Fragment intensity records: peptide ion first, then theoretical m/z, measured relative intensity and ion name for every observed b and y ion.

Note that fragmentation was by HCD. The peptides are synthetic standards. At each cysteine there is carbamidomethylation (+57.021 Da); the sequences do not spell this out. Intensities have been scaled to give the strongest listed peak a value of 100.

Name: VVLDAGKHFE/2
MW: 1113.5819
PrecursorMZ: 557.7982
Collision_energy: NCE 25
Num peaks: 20
148.06 19 y1
199.14 55 b2
295.13 16 y2
312.23 7 b3
344.67 3 y6(2+)
402.19 3 y7(2+)
410.74 6 b8(2+)
427.26 5 b4
432.19 11 y3
458.73 75 y8(2+)
484.27 17 b9(2+)
498.29 3 b5
508.26 32 y9(2+)
617.30 15 y5
688.34 25 y6
803.37 43 y7
820.47 8 b8
916.45 100 y8
967.54 8 b9
1015.52 5 y9

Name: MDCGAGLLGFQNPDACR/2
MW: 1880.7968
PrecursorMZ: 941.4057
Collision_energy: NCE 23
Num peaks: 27
175.12 7 y1
335.15 8 y2
406.19 9 y3
407.11 6 b3
464.13 3 b4
521.21 3 y4
535.16 16 b5
592.19 7 b6
618.27 49 y5
705.27 38 b7
732.31 32 y6
738.36 4 y14(2+)
818.35 68 b8
860.37 25 y7
875.38 9 b9
875.89 3 y16(2+)
1007.44 21 y8
1022.44 12 b10
1064.46 100 y9
1150.50 13 b11
1177.54 50 y10
1264.54 18 b12
1290.63 7 y11
1347.65 22 y12
1418.68 4 y13
1475.71 4 y14
1547.66 2 b15

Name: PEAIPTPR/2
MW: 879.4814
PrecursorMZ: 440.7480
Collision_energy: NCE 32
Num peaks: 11
175.12 8 y1
227.10 61 b2
235.64 2 y4(2+)
272.17 10 y2
298.14 92 b3
373.22 2 y3
411.22 5 b4
470.27 100 y4
583.36 16 y5
654.39 69 y6
783.44 49 y7

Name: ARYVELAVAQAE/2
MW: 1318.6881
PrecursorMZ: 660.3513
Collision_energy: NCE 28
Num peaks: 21
148.06 31 y1
219.10 59 y2
228.15 2 b2
347.16 16 y3
366.71 5 b6(2+)
402.22 40 b7(2+)
418.19 17 y4
451.76 55 b8(2+)
487.28 29 b9(2+)
490.28 5 b4
517.26 5 y5
551.31 7 b10(2+)
586.82 23 b11(2+)
588.30 3 y6
619.32 14 b5
732.40 22 b6
803.44 90 b7
902.51 100 b8
973.55 58 b9
1101.61 47 b10
1172.64 4 b11

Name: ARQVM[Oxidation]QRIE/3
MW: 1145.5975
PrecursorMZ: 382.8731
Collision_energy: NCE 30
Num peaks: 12
148.06 17 y1
178.61 6 b3(2+)
228.15 31 b2
261.14 8 y2
356.20 100 b3
417.25 20 y3
443.74 37 b7(2+)
455.27 68 b4
538.29 7 y8(2+)
545.30 74 y4
602.31 6 b5
692.34 21 y5

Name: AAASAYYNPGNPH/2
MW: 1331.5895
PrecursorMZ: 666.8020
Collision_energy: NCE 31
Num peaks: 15
143.08 20 b2
156.08 100 y1
214.12 12 b3
253.13 40 y2
301.15 9 b4
367.17 3 y3
372.19 7 b5
424.19 6 y4
521.25 56 y5
535.25 3 b6
635.29 16 y6
798.35 17 y7
961.42 16 y8
1032.45 7 y9
1119.49 6 y10

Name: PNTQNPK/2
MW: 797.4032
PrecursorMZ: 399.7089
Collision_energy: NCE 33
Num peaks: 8
147.11 41 y1
212.10 36 b2
244.17 92 y2
313.15 15 b3
358.21 42 y3
486.27 17 y4
587.31 53 y5
701.36 100 y6

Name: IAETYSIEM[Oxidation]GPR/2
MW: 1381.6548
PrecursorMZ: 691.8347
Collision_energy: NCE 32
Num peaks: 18
175.12 4 y1
185.13 95 b2
272.17 7 y2
314.17 26 b3
329.19 21 y3
359.68 2 y6(2+)
415.22 11 b4
476.23 22 y4
484.73 4 y8(2+)
535.25 1 y9(2+)
578.28 2 b5
605.27 51 y5
718.36 32 y6
805.39 100 y7
968.45 56 y8
1069.50 44 y9
1198.54 26 y10
1269.58 17 y11

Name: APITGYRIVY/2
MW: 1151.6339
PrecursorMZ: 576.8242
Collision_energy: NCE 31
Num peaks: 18
169.10 48 b2
182.08 10 y1
281.15 3 y2
282.18 11 b3
380.21 4 b7(2+)
383.23 8 b4
436.75 8 b8(2+)
440.25 1 b5
486.29 6 b9(2+)
541.31 37 y9(2+)
550.33 3 y4
713.40 7 y5
759.41 3 b7
770.42 40 y6
871.47 100 y7
971.57 4 b9
984.55 37 y8
1081.60 3 y9

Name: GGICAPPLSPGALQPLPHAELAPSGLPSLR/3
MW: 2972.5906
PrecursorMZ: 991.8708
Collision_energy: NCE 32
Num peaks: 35
175.12 5 y1
228.13 8 b3
365.22 1 y7(2+)
388.16 9 b4
449.26 2 y9(2+)
459.20 16 b5
472.29 13 y4
556.25 6 b6
642.39 2 y6
674.37 2 y13(2+)
722.90 23 y14(2+)
729.43 2 y7
766.39 5 b8
826.48 45 y8
827.97 11 y16(2+)
853.42 9 b9
897.52 18 y9
948.54 3 y18(2+)
984.06 1 y19(2+)
1010.60 10 y10
1012.57 3 y20(2+)
1061.09 47 y21(2+)
1104.61 15 y22(2+)
1139.64 11 y11
1161.15 3 y23(2+)
1209.68 19 y24(2+)
1210.68 28 y12
1258.21 100 y25(2+)
1293.72 7 y26(2+)
1347.74 4 y13
1444.79 30 y14
1557.87 1 y15
1654.93 23 y16
1782.99 2 y17
1896.07 1 y18

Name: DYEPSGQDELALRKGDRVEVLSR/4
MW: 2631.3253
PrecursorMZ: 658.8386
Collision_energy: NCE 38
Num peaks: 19
175.12 36 y1
262.15 2 y2
279.10 21 b2
408.14 4 b3
429.76 21 y7(2+)
474.30 3 y4
500.30 3 y13(3+)
515.79 3 y9(2+)
537.99 4 y14(3+)
579.83 6 y10(2+)
581.01 26 y15(3+)
603.35 3 y5
619.35 12 y16(3+)
662.04 3 y17(3+)
681.04 33 y18(3+)
702.41 7 y6
710.05 53 y19(3+)
742.40 100 y20(3+)
785.42 5 y21(3+)

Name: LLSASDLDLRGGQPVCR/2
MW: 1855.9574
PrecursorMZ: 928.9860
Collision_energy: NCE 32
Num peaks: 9
175.12 2 y1
521.78 17 y9(2+)
531.27 2 y4
635.84 8 y11(2+)
773.37 2 y7
928.50 5 b9
929.47 100 y8
1042.56 1 y9
1326.70 1 b13